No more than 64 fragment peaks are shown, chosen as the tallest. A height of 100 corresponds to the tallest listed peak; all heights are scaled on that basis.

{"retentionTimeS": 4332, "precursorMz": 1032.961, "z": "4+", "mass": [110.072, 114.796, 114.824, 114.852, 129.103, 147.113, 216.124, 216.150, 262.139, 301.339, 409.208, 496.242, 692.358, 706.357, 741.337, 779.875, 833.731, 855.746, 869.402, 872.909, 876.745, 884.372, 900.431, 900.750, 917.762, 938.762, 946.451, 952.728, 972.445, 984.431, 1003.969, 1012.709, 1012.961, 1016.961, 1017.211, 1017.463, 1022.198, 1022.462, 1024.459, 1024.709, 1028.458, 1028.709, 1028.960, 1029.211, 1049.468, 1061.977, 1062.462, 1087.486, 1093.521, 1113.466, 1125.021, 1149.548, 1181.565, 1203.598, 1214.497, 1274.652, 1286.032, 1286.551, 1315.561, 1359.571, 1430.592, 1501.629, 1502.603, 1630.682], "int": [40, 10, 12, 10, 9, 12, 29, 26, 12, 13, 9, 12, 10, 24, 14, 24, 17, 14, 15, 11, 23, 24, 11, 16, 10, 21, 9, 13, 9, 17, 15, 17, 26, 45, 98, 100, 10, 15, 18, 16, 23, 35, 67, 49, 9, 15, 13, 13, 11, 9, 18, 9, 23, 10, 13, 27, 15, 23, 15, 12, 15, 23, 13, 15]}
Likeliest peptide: TGTLTQNRMTVAHM(ox)WFDNQIHEADTTEDQSGTSFDK - 0.99
Mods: oxidation on M14; Monoisotopic mass: 4127.8225 Da; Bonds covered: 22 of 35; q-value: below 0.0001; Species: Mus musculus; Order not fixed by the main ion series: T1-V11, N18-Q19, S30-T32
Ions assigned: 147.113 y1+ | 262.139 y2+ | 409.208 y3+ | 496.242 y4+ | 741.337 y7+ | 869.402 y8+ | 984.431 y9+ | 1113.466 y10+ | 1214.497 y11+ | 1315.561 y12+ | 1430.592 y13+ | 1501.629 y14+ | 1630.682 y15+ | 884.372 y16++ | 1061.977 y19++ | 1286.032 y22++ | 1359.571 y23++ | 1203.598 b11+ | 1274.652 b12+ | 706.357 b13++ | 779.875 b14++ | 872.909 b15++ | 946.451 b16++ | 1003.969 b17++ | 1125.021 b19++ | 1181.565 b20++ | 833.731 b21+++ | 876.745 b22+++ | 900.431 b23+++ | 938.762 b24+++ | 972.445 b25+++ | 1087.486 b28+++ | 129.103 y1-H2O+ | 1016.961 precursor-CH4SO++++ | 1028.458 precursor-H2O++++ | 1028.709 precursor-NH3++++ | 110.072 Imm-H | 1017.211 precursor-CH4SO++++ 13C | 1017.463 precursor-CH4SO++++ 13C2 | 1028.960 precursor-NH3++++ 13C | 1029.211 precursor-NH3++++ 13C2

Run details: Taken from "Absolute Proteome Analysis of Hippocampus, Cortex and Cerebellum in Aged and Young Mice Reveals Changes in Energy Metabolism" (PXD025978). The origin of the sample is Mus musculus. Sample conditions: strain: C57BL/10J; extract: SDS lysate, MED FASP LysC and trypsin digest. enzyme=trypsin. Mass spectrometer: Q Exactive HF. Fragmentation method: HCD.